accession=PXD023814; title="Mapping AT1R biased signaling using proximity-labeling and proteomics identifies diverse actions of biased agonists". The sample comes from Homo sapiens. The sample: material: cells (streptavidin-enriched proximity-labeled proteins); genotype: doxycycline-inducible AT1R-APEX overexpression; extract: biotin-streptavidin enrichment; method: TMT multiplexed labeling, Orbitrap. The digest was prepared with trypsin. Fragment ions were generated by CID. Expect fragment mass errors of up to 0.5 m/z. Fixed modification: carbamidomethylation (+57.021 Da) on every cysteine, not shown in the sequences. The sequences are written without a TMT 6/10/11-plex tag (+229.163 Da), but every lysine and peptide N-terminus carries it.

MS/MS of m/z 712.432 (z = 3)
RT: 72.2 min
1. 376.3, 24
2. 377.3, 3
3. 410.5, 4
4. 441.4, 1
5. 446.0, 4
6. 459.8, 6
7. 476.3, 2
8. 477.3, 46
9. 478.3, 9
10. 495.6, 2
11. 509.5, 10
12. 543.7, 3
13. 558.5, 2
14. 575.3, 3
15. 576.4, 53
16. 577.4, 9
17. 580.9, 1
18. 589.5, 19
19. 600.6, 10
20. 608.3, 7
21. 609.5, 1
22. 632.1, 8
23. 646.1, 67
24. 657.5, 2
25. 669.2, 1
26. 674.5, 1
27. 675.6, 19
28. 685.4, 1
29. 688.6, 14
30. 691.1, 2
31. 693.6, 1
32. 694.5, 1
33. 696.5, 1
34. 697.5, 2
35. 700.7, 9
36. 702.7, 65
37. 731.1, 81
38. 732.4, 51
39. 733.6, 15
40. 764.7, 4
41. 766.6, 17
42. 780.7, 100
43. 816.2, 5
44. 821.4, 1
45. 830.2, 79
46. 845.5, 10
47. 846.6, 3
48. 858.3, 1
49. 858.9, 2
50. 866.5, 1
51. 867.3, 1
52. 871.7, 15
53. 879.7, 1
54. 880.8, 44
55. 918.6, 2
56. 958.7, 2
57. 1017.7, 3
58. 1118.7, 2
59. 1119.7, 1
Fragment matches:
780.7 → b12^2+
731.1 → b11^2+
830.2 → b13^2+
646.1 → b9^2+
702.7 → b10^2+
576.4 → y3
732.4 → y5
477.3 → y2
880.8 → b14^2+
376.3 → y1
589.5 → b8^2+
675.6 → y4
871.7 → b14-18^2+
733.6 → y5 isotope
845.5 → y6
509.5 → b7^2+
600.6 → y9-18^2+
577.4 → y3 isotope
478.3 → y2 isotope
608.3 → b3
459.8 → b6^2+
764.7 → y12^2+
410.5 → b5^2+
1017.7 → b7
377.3 → y1 isotope
846.6 → y6 isotope
1118.7 → y8
958.7 → y7
1119.7 → y8 isotope
609.5 → b3 isotope
Possible peptides:
1) LQHPNVVCLLGVVTK 0.99
Mods: only the fixed ones
Chemical formula: C91[13C]8H169N23[15N]2O24S
Monoisotopic mass: 2134.2702 Da
Intensity explained: 89%
Protein: Tyrosine-protein kinase transmembrane receptor ROR2 (ROR2, Q01974)
Location: 531-545
Neutral mass: 2134.274 Da
Residues whose order the peaks leave open: L1-H3, P4-N5